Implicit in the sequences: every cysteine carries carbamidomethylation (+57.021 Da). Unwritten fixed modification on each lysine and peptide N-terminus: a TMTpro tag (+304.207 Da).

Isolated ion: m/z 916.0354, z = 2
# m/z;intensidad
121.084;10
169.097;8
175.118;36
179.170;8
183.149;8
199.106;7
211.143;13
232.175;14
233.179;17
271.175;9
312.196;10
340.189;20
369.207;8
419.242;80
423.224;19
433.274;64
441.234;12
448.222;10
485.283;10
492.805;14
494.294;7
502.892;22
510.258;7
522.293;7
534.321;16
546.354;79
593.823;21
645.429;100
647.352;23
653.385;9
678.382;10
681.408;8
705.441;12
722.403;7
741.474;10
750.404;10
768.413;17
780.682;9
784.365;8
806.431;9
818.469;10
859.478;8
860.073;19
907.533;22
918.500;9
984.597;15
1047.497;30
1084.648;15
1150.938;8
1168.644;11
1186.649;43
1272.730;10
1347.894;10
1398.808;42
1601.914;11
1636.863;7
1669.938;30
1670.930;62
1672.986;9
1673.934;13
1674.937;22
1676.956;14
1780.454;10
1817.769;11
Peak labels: 175.118 is y1+; 183.149 is PL-CO internal; 211.143 is PL internal; 271.175 is y2-NH3+; 419.242 is y3+; 433.274 is b1+; 441.234 is PLET internal; 546.354 is b2+; 593.823 is y10++; 645.429 is b3+; 647.352 is y5+; 653.385 is PLETVL internal; 907.533 is p-NH3++; 984.597 is b6+; 1168.644 is y10-H2O+; 1186.649 is y10+; 1398.808 is y12+
Assignment: QLVPLETVLDMLR (0.99)
Mods: only the fixed ones
Chemical formula: C76[13C]7H144N18[15N]2O23S
Mass error: -2.6 ppm
Explained intensity: 49%
Protein: Adenylate kinase isoenzyme 1 (AK1, P00568)
Position in protein: 65-77
Neutral mass: 1830.056 Da
Termini: one end was not made by the enzyme
Order taken from the database: P4-E6, T7-V8, L9-D10, M11-L12

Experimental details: This one is from Homo sapiens. Recorded for this sample: run type: fraction series; material: spinal cord tissue; extract: high-pH reversed-phase peptide fraction; fraction: 28. Proteolysis was carried out with trypsin. Measured on Orbitrap Astral (HCD).